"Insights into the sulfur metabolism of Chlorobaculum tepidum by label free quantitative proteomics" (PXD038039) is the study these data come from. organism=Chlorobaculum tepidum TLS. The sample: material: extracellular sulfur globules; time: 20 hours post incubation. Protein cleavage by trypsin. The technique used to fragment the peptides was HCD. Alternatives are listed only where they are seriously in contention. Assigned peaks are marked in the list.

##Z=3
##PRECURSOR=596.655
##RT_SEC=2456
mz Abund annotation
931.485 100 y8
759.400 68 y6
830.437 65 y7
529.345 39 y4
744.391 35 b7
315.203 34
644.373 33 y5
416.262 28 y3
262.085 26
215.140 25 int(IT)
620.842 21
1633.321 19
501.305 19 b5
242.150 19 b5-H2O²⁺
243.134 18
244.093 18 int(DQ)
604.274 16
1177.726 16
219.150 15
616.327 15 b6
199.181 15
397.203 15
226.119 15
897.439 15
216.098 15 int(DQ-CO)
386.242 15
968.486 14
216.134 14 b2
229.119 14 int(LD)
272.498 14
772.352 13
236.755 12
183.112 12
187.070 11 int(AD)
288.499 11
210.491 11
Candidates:
  SKTALDQITADDILQR [high, 99%]
Mods: none
Elemental formula: C75H130N22O28
Theoretical neutral mass: 1786.9425 Da
Explained intensity: 61%
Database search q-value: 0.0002
Protein match: Cysteine synthase/cystathionine beta-synthase family protein (CT1921, Q8KB68)
Protein positions: 324-339
Precursor neutral mass: 1786.943 Da
Order not fixed by the main ion series: S1-K2, T3-L5, L14-R16